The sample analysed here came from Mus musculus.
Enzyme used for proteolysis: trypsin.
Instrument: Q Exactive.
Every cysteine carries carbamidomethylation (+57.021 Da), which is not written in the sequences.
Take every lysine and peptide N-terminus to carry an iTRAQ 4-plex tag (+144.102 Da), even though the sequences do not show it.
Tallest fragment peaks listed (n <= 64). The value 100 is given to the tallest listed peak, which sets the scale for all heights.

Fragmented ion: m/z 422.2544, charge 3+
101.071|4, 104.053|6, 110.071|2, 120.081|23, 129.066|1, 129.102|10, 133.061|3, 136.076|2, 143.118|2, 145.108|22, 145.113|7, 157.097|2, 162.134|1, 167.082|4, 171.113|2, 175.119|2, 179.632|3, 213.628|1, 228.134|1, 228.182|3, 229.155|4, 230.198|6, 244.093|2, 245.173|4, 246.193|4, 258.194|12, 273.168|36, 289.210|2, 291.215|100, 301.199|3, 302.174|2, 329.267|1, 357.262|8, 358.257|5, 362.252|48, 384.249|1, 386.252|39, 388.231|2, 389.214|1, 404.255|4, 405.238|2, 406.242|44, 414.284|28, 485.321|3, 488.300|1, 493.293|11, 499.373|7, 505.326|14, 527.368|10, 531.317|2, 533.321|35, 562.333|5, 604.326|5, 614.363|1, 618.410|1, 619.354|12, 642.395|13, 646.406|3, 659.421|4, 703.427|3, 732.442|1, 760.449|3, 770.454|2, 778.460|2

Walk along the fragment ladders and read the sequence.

Converting the precursor at m/z 422.2544 (3+) to neutral mass gives 1263.741 Da.

Reading the y ions from the C-terminus, with water plus a proton (19.018) as the start:
y1 291.215: +272.197 = K(+144.10)
y2 406.242: +115.027 = D
y? 562.333: +156.091 = a gap that could be R, or G + V
y? 619.354: +57.021 = G
y? 732.442: +113.088 = L/I
The whole peptide (MH+) lies 532.31 above the last y ion, matching a gap, not read here

The b series is read from the N-terminus and starts from a proton (1.007):
b1 273.168: +272.161 = Q with the terminal +144.10
b2 386.252: +113.084 = L/I
b3 533.321: +147.069 = F
b4 646.406: +113.085 = L/I
b5 703.427: +57.021 = G
b6 760.449: +57.022 = G
Delta mass, final b ion to full peptide (MH+ minus water): 486.29 = a gap, not read here

From b 760.449, y 406.242 and the neutral mass: 99.06 = V

Sequence matched: QIFLGGVDK (theoretical mass 1263.743 Da). The ladders do not distinguish L from I.

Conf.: almost certain, 99%
Fragment annotation:
291.215 y1
406.242 y2
562.333 y4
619.354 y5
732.442 y6
273.168 b1
386.252 b2
533.321 b3
646.406 b4
703.427 b5
760.449 b6
388.231 y2-H2O
389.214 y2-NH3
245.173 a1
358.257 a2
505.326 a3
618.410 a4
129.102 internal GV-CO
143.118 internal LG-CO
157.097 internal GV
171.113 internal LG
228.134 internal LGG
101.071 immonium Q
120.081 immonium F
145.108 whole tag